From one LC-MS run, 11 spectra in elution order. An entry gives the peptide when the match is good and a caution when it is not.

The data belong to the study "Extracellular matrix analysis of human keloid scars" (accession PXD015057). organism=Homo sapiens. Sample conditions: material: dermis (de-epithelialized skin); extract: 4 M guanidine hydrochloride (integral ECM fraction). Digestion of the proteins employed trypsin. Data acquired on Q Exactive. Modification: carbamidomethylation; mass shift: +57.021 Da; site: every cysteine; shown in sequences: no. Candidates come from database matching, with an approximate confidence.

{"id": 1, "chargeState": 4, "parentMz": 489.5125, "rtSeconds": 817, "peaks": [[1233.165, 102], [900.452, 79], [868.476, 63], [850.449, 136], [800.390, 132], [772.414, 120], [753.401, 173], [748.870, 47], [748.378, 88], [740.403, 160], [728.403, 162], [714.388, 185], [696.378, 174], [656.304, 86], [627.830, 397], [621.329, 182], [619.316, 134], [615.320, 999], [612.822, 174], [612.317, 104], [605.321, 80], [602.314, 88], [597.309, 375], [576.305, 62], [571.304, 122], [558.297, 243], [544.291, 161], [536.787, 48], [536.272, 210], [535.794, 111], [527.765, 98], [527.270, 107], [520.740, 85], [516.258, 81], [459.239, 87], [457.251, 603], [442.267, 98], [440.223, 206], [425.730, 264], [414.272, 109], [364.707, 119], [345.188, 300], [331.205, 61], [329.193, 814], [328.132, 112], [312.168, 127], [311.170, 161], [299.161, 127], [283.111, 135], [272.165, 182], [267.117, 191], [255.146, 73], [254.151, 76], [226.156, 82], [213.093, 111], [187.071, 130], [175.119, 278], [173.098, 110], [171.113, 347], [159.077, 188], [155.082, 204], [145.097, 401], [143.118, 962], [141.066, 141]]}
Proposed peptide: no confident match

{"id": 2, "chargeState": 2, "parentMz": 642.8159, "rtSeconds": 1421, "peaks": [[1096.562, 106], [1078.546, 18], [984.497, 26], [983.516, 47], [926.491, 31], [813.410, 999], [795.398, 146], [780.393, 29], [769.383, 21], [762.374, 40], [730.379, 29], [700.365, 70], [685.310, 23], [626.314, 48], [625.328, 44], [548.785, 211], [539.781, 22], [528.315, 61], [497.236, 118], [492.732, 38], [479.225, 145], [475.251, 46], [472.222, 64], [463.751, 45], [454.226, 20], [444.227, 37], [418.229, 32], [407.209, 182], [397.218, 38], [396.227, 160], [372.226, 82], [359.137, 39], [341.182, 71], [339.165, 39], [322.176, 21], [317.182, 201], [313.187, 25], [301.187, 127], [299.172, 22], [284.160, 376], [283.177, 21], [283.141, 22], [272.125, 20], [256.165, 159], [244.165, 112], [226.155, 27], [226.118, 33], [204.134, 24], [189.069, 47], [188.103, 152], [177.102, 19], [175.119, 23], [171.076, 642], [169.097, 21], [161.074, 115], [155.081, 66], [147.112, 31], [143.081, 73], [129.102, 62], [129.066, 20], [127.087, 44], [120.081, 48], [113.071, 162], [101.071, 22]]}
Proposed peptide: GMP[Oxidation]GLP[Oxidation]GPAGTP[Oxidation]GK
Certainty: 75%
Annotation: 101.071 AG-CO internal, 127.087 GP-CO internal, 129.066 AG internal, 129.102 y1-H2O, 143.081 P[Oxidation]G-CO internal, 147.112 y1, 155.081 GP internal, 161.074 a2, 169.097 PA internal, 171.076 P[Oxidation]G internal, 189.069 b2, 204.134 y2, 226.118 GPA internal, 272.125 GTP[Oxidation] internal, 283.141 GPAG internal, 284.160 P[Oxidation]GL internal, 299.172 y3-H2O, 317.182 y3, 322.176 y7(2+), 339.165 P[Oxidation]GPA internal, 341.182 GLP[Oxidation]G internal, 359.137 b4, 407.209 y9(2+), 418.229 y4, 444.227 a5, 454.226 P[Oxidation]GLP[Oxidation]G internal, 463.751 y10(2+), 472.222 b5, 475.251 y5, 497.236 P[Oxidation]GPAGT internal, 539.781 y12-H2O(2+), 548.785 y12(2+), 625.328 y7-H2O, 626.314 y7-NH3, 700.365 y8, 795.398 y9-H2O, 813.410 y9, 926.491 y10, 983.516 y11, 1078.546 y12-H2O, 1096.562 y12

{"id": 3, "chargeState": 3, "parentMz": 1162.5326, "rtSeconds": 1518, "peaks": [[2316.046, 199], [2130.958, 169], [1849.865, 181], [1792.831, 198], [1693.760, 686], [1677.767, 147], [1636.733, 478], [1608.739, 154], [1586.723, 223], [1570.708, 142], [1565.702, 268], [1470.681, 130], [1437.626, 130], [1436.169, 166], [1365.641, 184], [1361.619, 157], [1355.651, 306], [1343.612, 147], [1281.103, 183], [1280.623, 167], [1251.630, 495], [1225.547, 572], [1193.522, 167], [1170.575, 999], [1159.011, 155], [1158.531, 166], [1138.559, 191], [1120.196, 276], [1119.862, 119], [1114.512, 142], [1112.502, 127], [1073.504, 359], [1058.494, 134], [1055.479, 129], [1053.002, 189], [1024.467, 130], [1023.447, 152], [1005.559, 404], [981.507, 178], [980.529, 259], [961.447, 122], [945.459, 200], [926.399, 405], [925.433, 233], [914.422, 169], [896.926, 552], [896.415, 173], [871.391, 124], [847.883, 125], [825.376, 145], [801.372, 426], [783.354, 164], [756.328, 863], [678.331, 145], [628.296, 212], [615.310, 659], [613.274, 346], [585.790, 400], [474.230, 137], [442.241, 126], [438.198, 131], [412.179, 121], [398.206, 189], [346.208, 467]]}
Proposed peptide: unidentified

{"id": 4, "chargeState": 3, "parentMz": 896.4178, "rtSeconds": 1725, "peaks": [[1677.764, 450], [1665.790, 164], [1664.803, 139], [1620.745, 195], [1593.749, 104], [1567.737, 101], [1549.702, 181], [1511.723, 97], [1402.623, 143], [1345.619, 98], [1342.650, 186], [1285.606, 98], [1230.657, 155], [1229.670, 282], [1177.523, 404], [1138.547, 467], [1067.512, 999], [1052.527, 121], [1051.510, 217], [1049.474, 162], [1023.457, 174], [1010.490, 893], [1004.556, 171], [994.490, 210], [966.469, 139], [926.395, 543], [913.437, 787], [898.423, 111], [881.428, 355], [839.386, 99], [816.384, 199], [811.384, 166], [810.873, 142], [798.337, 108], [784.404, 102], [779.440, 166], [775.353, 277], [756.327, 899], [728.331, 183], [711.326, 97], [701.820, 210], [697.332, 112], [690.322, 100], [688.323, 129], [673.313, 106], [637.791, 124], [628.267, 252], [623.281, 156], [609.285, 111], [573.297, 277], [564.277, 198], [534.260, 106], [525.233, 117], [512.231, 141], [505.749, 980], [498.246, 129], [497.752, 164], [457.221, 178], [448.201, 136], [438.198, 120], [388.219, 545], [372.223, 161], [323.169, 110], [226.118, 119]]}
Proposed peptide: GAP[Oxidation]GDRGEP[Oxidation]GPPGPAGFAGPPGADGQP[Oxidation]GAK
Certainty: 55%
Annotation: 226.118 GPA internal, 323.169 PGPA internal, 388.219 y4, 438.198 PPGAD internal, 457.221 y10(2+), 505.749 y11(2+), 512.231 b11(2+), 534.260 y12(2+), 573.297 y6, 628.267 P[Oxidation]GDRGE internal, 637.791 b14(2+), 673.313 b15(2+), 688.323 y7, 701.820 b16(2+), 728.331 a8, 756.327 b8, 775.353 b17(2+), 810.873 b18(2+), 816.384 y9, 839.386 b19(2+), 881.428 y20(2+), 913.437 y10, 926.395 b10, 966.469 y22(2+), 1010.490 y11, 1023.457 b11, 1049.474 b24-NH3(2+), 1067.512 y12, 1138.547 y13, 1177.523 b13, 1285.606 y14, 1342.650 y15, 1345.619 b15, 1402.623 b16, 1549.702 b17, 1567.737 y18, 1620.745 b18, 1664.803 y19, 1677.764 b19

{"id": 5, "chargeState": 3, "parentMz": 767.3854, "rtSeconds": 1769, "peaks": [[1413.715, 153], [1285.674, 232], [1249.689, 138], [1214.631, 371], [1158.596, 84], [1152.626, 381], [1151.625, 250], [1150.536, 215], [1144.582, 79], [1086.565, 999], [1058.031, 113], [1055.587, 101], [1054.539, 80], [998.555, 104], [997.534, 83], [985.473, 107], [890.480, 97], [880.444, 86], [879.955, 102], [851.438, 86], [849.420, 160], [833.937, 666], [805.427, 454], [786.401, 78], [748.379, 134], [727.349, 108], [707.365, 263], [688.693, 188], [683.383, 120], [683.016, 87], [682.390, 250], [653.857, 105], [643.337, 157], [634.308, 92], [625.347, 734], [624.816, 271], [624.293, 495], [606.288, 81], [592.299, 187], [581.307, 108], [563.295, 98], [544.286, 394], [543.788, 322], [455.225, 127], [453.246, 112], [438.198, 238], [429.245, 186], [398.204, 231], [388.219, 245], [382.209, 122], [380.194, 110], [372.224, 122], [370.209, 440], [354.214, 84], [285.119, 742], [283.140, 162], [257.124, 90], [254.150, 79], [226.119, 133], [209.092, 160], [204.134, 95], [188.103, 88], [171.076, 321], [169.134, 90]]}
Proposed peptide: GYP[Oxidation]GNIGP[Oxidation]VGAAGAP[Oxidation]GPHGPVGPAGK
Certainty: 30%
Annotation: 204.134 y2, 226.119 GPA internal, 254.150 GPV internal, 257.124 GAAG internal, 283.140 GPAG internal, 285.119 P[Oxidation]GN internal, 354.214 y4-H2O, 372.224 y4, 398.204 P[Oxidation]GNI internal, 429.245 y5, 455.225 P[Oxidation]GNIG internal, 543.788 y12(2+), 544.286 y12(2+)+i, 643.337 y15(2+), 682.390 y8, 707.365 y17(2+), 748.379 y18-NH3(2+), 1086.565 y12, 1214.631 y14, 1285.674 y15, 1413.715 y17

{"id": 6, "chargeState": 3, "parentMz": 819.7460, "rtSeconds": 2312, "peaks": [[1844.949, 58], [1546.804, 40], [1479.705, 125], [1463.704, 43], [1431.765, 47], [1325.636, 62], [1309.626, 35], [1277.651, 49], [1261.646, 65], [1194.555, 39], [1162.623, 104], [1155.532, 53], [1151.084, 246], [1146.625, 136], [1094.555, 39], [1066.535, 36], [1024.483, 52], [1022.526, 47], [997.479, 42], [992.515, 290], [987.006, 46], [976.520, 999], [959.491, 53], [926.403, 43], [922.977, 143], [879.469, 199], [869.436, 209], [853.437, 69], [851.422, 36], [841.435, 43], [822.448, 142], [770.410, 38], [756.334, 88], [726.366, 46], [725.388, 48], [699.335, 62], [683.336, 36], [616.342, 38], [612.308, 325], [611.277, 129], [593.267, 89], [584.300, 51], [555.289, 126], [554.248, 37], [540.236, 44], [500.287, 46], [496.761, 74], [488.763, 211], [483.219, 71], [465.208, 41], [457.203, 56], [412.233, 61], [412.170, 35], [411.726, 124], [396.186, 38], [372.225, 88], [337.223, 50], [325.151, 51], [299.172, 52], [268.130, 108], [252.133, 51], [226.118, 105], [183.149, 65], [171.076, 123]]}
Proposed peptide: GARGPTGKPGPKGTSGGDGPP[Oxidation]GPPGER
Certainty: 25%
Other contenders: GARGPTGKPGP[Oxidation]KGTSGGDGPPGPPGER [5%]
The peaks do not settle the modification site.
Annotation for the leading candidate: 252.133 PGP internal, 411.726 b9(2+), 488.763 b11(2+), 555.289 y5, 612.308 y6, 725.388 b8, 822.448 b9, 879.469 b10, 959.491 b11-NH3, 976.520 b11

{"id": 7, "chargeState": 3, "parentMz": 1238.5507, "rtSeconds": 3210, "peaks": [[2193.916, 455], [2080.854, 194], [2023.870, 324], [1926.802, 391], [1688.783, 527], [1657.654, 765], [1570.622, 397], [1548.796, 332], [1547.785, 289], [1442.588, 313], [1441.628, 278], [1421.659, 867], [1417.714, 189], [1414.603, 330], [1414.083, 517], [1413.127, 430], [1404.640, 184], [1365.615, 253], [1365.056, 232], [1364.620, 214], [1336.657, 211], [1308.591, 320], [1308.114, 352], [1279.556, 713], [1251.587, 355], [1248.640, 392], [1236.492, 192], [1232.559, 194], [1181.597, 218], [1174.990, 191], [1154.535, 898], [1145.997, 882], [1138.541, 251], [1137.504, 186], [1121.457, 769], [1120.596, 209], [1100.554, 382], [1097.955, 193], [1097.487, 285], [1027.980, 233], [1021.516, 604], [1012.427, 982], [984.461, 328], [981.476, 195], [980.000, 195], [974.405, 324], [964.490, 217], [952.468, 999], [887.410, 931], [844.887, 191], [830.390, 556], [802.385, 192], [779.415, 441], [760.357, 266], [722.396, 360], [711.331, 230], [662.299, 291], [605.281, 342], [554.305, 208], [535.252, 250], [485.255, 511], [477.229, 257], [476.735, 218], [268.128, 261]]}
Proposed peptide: GPQGHQGPAGPP[Oxidation]GPP[Oxidation]GPP[Oxidation]GPPGVSGGGYDFGYDGDFYR
Certainty: 35%
Annotation: 268.128 GPP[Oxidation] internal, 477.229 b5, 485.255 y3, 535.252 PP[Oxidation]GPP[Oxidation]G internal, 605.281 b6, 662.299 b7, 711.331 b16(2+), 830.390 b9, 844.887 b19(2+), 887.410 b10, 974.405 y8-H2O, 984.461 b11, 1121.457 y9-H2O, 1137.504 b13-NH3, 1154.535 b13, 1232.559 p-H2O(3+), 1236.492 y10-H2O, 1251.587 b14, 1279.556 b29-NH3(2+), 1364.620 b15, 1365.615 y27(2+), 1404.640 b16-NH3, 1421.659 b16, 1570.622 y14-H2O, 1657.654 y15-H2O, 1688.783 b19

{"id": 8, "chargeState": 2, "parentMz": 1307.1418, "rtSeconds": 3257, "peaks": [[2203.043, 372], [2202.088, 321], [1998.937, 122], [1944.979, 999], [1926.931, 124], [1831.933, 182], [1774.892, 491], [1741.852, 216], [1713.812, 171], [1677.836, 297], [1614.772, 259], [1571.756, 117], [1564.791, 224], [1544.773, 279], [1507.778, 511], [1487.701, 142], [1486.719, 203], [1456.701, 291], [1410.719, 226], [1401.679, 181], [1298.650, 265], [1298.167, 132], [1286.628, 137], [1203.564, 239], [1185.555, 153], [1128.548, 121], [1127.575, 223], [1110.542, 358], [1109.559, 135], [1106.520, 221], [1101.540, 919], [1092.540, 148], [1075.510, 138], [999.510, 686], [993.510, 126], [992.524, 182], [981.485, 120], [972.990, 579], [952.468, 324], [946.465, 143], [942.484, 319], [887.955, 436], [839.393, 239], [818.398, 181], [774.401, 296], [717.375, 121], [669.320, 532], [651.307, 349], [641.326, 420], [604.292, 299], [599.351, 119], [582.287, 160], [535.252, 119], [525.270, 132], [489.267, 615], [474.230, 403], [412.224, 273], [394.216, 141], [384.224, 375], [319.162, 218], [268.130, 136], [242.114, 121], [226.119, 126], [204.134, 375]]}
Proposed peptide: GPSGLP[Oxidation]GSP[Oxidation]GPP[Oxidation]GPP[Oxidation]GIQGPAGLDGLDGK
Certainty: 70%
Annotation: 204.134 y2, 226.119 GPA internal, 242.114 b3, 268.130 P[Oxidation]GP internal, 319.162 y3, 384.224 a5, 412.224 b5, 489.267 y5, 525.270 b6, 535.252 P[Oxidation]GPP[Oxidation]GP internal, 582.287 b7, 604.292 y6, 641.326 a8, 651.307 b8-H2O, 669.320 b8, 717.375 y7, 774.401 y8, 839.393 b10, 887.955 y19(2+), 942.484 y10, 972.990 y21(2+), 981.485 y11-H2O, 999.510 y11, 1092.540 y24-H2O(2+), 1101.540 y24(2+), 1106.520 b13, 1109.559 y12-H2O, 1110.542 y12-NH3, 1127.575 y12, 1185.555 b14-H2O, 1203.564 b14, 1298.650 p-NH3(2+), 1410.719 y15, 1486.719 b17, 1507.778 y16, 1564.791 y17, 1614.772 b18, 1677.836 y18, 1774.892 y19, 1831.933 y20, 1926.931 y21-H2O, 1944.979 y21, 2202.088 y24

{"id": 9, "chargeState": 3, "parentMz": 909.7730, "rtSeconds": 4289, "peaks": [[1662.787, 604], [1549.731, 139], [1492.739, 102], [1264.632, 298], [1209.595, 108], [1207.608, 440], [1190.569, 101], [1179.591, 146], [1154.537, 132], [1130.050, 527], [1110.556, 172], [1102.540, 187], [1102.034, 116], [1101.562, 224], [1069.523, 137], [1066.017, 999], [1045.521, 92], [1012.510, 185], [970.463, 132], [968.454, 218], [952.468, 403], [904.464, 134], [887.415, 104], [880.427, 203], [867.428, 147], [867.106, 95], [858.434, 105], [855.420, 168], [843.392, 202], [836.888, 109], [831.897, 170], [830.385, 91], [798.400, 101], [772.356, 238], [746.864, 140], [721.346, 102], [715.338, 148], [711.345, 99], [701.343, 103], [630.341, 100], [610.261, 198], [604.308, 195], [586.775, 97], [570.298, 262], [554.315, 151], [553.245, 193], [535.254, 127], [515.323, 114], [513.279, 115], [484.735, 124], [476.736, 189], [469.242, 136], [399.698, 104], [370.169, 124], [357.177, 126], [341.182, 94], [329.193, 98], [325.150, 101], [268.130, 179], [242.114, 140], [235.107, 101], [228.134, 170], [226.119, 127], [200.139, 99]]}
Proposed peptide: QGPSGASGERGPPGPMGPPGLAGPP[Oxidation]GESGR
Certainty: 35%
Annotation: 226.119 AGP internal, 242.114 GPS internal, 268.130 GPP[Oxidation] internal, 325.150 GPP[Oxidation]G internal, 370.169 b4, 604.308 y13(2+), 715.338 y7, 746.864 y16(2+), 772.356 y8, 843.392 y9, 970.463 y21-NH3(2+), 1110.556 y12, 1190.569 y13-NH3, 1207.608 y13, 1264.632 y14, 1492.739 y16, 1549.731 y17

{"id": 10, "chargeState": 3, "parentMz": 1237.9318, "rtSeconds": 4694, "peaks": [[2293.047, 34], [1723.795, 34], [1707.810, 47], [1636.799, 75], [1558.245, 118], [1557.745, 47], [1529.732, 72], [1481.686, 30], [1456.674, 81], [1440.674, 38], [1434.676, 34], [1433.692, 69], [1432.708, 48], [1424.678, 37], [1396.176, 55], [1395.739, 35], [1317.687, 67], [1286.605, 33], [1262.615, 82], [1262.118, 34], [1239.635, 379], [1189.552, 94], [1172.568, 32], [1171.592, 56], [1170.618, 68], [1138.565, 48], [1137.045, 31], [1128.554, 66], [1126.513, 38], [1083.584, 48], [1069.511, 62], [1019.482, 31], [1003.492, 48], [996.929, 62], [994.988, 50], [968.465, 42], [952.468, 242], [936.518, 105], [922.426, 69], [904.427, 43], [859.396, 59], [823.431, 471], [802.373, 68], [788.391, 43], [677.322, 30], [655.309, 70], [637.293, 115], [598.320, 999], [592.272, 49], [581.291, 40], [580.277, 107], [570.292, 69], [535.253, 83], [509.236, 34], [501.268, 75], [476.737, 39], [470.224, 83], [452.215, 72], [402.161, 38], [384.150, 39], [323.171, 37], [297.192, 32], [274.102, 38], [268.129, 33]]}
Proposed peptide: unknown

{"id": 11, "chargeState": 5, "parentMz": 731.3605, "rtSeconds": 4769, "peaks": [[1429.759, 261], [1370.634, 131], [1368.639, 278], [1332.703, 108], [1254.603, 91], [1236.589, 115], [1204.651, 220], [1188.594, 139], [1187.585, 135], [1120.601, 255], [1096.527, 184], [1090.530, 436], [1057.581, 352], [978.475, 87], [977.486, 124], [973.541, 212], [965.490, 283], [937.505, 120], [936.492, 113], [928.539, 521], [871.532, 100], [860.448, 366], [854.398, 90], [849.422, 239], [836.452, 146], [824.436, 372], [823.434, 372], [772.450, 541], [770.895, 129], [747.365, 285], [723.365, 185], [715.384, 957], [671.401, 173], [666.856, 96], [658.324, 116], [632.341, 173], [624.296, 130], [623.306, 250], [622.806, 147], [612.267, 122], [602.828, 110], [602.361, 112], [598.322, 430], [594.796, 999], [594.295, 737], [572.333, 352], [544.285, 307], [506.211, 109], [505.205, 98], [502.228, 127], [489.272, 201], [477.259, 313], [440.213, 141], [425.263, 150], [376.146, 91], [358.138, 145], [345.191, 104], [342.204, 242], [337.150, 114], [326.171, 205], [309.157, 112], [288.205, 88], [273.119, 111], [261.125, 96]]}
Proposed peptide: GMNALHVLEMSANPLDNN[Deamidated]GIEPGAFEGVTVFHIR isolated at M+2
Certainty: 70%
Other contenders: GMNALHVLEMSANPLDN[Deamidated]NGIEPGAFEGVTVFHIR isolated at M+2 [15%]
Annotation for the leading candidate: 273.119 SAN internal, 288.205 y2, 326.171 PLD internal, 342.204 VLE internal, 425.263 y3, 440.213 NPLD internal, 477.259 y13(3+), 502.228 PGAFE internal, 572.333 y4, 602.828 y10(2+), 612.267 PLDNN[Deamidated]G internal, 624.296 b6, 666.856 y12(2+), 671.401 y5, 715.384 y13(2+), 723.365 b7, 770.895 y14-H2O(2+), 772.450 y6, 836.452 b8, 928.539 y8, 965.490 b9, 1057.581 y9, 1096.527 b10, 1204.651 y10, 1236.589 b12-H2O, 1254.603 b12, 1332.703 y12, 1368.639 b13, 1429.759 y13